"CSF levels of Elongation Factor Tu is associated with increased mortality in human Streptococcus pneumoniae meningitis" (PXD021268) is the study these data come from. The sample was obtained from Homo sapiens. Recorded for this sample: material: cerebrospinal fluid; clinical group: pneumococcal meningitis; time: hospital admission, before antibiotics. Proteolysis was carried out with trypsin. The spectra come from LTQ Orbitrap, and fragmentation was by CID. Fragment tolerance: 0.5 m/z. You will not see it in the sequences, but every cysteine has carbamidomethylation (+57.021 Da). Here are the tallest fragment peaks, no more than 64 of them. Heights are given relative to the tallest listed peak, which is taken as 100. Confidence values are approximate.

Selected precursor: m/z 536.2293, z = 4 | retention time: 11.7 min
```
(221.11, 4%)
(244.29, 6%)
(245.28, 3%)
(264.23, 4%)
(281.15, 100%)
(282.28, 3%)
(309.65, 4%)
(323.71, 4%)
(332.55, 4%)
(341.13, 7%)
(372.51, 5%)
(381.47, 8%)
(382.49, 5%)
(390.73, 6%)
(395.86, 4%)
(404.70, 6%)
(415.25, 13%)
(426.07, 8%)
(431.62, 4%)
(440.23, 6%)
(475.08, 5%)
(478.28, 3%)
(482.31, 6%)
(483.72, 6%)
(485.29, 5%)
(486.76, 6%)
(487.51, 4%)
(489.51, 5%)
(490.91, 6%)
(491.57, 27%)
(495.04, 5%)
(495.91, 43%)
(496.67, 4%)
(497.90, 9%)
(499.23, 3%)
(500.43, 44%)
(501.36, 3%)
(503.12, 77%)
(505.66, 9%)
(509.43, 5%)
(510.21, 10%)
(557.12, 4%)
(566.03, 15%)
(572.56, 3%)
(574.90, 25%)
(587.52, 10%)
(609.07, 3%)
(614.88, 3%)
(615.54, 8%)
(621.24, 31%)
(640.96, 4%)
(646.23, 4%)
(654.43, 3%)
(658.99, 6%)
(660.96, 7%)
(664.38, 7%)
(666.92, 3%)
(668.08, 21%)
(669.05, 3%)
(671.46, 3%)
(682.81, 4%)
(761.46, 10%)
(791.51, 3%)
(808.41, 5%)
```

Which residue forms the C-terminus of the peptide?
Residue: arginine (R).

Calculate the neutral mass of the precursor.
(m/z − 1.00728) × 4 = 2140.888 Da.

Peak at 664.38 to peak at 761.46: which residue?
A gap of 97.08 fits proline (P), residue mass 97.05.

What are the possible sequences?
SGHTCQHWSAQTPHTHNR
Match confidence: 0.99

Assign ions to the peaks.
y5+ = 664.38, y6+ +P = 761.46, y6++ = 381.47, y8++ +QT = 495.91, y10++ +SA = 574.90, y11++ +W = 668.08, y12+++ +H = 491.57, y14+++ +CQ = 587.52, y15+++ +T = 621.24, b8++ = 497.90, y4-NH3+ = 510.21, y10-H2O++ = 566.03

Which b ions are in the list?
b8.